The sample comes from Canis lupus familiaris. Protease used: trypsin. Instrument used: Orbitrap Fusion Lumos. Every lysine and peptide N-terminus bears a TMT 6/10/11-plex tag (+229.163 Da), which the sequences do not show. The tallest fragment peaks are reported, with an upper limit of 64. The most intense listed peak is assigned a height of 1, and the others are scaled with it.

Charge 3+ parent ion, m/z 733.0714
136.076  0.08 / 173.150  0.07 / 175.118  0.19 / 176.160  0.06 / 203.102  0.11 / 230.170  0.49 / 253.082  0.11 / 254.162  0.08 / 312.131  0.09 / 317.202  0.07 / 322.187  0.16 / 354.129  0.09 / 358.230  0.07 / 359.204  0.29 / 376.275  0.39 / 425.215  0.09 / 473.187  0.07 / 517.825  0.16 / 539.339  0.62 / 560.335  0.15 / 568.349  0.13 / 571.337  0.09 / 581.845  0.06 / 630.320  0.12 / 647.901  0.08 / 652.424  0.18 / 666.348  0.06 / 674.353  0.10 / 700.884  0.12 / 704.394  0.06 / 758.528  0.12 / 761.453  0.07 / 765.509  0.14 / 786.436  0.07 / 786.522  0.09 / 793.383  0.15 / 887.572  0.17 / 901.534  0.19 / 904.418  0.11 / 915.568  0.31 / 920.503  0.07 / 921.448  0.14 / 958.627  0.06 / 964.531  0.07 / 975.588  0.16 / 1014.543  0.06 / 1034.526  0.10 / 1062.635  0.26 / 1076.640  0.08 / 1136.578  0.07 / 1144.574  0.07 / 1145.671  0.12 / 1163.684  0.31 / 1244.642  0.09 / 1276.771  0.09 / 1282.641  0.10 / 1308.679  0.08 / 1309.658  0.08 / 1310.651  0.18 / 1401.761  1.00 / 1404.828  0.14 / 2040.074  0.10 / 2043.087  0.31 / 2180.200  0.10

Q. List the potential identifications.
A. KAQEFTLQYGVDRPS
Posterior probability: 99%
Next best: none

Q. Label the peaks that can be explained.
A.
136.076  Y immonium
203.102  y2
230.170  intact tag
359.204  y3
630.320  y6
758.528  a3
786.522  b3
793.383  y7
887.572  a4
904.418  y8-17
915.568  b4
921.448  y8
1034.526  y9
1062.635  b5
1145.671  b6-18
1163.684  b6
1276.771  b7
1282.641  y11
1404.828  b8

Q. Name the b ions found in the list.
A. b3, b4, b5, b6, b7 and b8.

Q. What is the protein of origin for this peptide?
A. E2 ubiquitin-conjugating enzyme (UBE2L6, A0A8P0T0M8), residues 158 to 172.

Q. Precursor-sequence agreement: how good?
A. Using the theoretical m/z of 733.0721, one obtains an error of -1.0 ppm.